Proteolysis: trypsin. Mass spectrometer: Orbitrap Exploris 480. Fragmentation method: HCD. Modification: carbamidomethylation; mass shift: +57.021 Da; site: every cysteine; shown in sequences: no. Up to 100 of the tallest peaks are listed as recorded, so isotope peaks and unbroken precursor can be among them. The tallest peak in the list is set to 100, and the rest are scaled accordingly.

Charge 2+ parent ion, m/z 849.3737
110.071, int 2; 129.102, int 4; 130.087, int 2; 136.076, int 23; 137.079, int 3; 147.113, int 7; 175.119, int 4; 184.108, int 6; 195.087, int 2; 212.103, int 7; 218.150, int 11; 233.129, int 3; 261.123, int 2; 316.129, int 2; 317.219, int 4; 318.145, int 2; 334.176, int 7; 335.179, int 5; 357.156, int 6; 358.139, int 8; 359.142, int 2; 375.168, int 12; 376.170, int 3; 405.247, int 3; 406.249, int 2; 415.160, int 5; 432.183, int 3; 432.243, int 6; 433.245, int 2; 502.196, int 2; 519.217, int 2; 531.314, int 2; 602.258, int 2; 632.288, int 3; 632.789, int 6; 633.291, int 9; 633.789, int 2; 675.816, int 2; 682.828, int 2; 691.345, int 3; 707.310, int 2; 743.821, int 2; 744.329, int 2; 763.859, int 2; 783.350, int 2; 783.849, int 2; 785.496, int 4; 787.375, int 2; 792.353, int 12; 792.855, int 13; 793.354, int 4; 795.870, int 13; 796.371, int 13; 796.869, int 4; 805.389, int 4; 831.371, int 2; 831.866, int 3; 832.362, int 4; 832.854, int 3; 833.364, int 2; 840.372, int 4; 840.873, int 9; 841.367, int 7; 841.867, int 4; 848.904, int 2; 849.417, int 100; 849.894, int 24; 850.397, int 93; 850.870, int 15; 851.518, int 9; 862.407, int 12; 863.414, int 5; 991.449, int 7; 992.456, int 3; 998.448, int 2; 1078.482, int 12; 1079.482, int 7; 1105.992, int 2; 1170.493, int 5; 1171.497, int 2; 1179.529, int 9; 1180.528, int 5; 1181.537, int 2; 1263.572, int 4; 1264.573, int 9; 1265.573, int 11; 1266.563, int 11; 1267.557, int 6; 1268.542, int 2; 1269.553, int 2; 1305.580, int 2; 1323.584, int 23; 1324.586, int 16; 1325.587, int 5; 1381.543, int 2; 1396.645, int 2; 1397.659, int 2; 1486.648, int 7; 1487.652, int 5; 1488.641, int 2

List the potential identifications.
NPYGSTSEGNCVDVAK
How sure: high

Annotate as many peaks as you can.
1323.584 = y13, 136.076 = imm. Y, 1324.586 = y13 iso1, 792.855 = y15++ iso1, 375.168 = b3, 1078.482 = y10, 792.353 = y15++, 862.407 = y8, 1266.563 = y12, 218.150 = y2, 840.873 = parent-H2O++ iso1, 1179.529 = y11, 358.139 = b3-NH3, 212.103 = b2, 147.113 = y1, 1079.482 = y10 iso1, 1486.648 = y14, 991.449 = y9, 357.156 = b3-H2O, 184.108 = a2, 432.243 = y4, 1267.557 = y12 iso1, 1180.528 = y11 iso1, 1325.587 = y13 iso2, 415.160 = b4-NH3, 1487.652 = y14 iso1, 863.414 = y8 iso1, 840.372 = parent-H2O++, 793.354 = y15++ iso2, 317.219 = y3, 129.102 = y1-H2O, 805.389 = y7, 233.129 = int PY-CO, 992.456 = y9 iso1, 137.079 = imm. Y iso1, 691.345 = y6, 376.170 = b3 iso1, 432.183 = b4, 744.329 = y14++ iso1, 502.196 = b5-NH3, 602.258 = b6-H2O, 743.821 = y14++, 130.087 = y1-NH3, 1305.580 = y13-H2O, 261.123 = int PY, 531.314 = y5, 783.849 = y15-H2O++ iso1, 318.145 = int PYG, 787.375 = y7-H2O, 783.350 = y15-H2O++, 519.217 = b5, 1181.537 = y11 iso2, 359.142 = b3-NH3 iso1, 433.245 = y4 iso1, 1381.543 = b13

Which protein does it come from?
Alpha-N-acetylglucosaminidase (NAGLU) tim-barrel domain protein (BILFYP9_01690, A0A6N2TTP0, Bacteroides intestinalis), residues 695 to 710; it is shared, with other genes numbering 3.

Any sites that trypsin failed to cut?
None were missed.

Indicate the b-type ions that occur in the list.
b2, b3, b4, b5 and b13.

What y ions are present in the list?
y1, y2, y3, y4, y5, y6, y7, y8, y9, y10, y11, y12, y13, y14 and y15.